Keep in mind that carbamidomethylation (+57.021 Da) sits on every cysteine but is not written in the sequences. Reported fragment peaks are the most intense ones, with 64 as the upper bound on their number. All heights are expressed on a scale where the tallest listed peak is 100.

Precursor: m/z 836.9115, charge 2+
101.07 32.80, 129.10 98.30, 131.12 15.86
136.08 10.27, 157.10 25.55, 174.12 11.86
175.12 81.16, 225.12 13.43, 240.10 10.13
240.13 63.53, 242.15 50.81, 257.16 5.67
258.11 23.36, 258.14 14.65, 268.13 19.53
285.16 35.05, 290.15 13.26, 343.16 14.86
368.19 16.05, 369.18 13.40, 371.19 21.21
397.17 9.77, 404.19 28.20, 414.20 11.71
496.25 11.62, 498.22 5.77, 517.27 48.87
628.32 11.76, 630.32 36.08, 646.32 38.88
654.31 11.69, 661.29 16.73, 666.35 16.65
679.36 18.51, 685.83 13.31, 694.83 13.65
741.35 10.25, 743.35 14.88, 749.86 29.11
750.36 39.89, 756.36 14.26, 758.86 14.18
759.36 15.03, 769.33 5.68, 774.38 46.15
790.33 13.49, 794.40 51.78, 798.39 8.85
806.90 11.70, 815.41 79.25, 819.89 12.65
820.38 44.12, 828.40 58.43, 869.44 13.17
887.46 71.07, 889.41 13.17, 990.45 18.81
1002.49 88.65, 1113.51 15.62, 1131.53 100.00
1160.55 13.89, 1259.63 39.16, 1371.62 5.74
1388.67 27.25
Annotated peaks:
101.07 immonium Q
129.10 a(1)
157.10 b(1)
175.12 y(1)
240.10 internal QE-H2O
240.13 internal EK-H2O
242.15 internal LQ
257.16 a(2)
258.11 internal QE
258.14 internal EK
268.13 b(2)-NH3
285.16 b(2)
290.15 y(2)
343.16 internal LND
371.19 internal LQE
397.17 b(3)-NH3
404.19 y(3)
414.20 b(3)
517.27 y(4)
630.32 y(10)(2+)
646.32 y(5)
654.31 b(5)-NH3
685.83 y(11)-H2O(2+)
694.83 y(11)(2+)
741.35 b(12)-NH3(2+)
749.86 b(12)(2+)
750.36 y(12)-NH3(2+)
756.36 y(6)-H2O
758.86 y(12)(2+)
759.36 y(12)(2+) M+1
769.33 b(6)-NH3
774.38 y(6)
828.40 parent-NH3(2+)
869.44 y(7)-H2O
887.46 y(7)
1002.49 y(8)
1113.51 y(9)-H2O
1131.53 y(9)
1259.63 y(10)
1388.67 y(11)
Call: [Carbamyl]-LQEKEDLQELNDR
ID confidence: 0.90
PTMs: carbamylation on the N-terminus; Elemental formula: C68H113N21O28; Calculated mass: 1671.8064 Da; Matched intensity: 74%; From protein: Prelamin-A/C (LMNA, P02545); Location: 29-41; Protein's organism: Homo sapiens

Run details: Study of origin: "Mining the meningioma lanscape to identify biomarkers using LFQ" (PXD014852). The origin of the sample is Homo sapiens. Experimental condition: material: brain tumor tissue; clinical group: meningioma. enzyme=trypsin. Note that the data were acquired on Q Exactive with HCD fragmentation.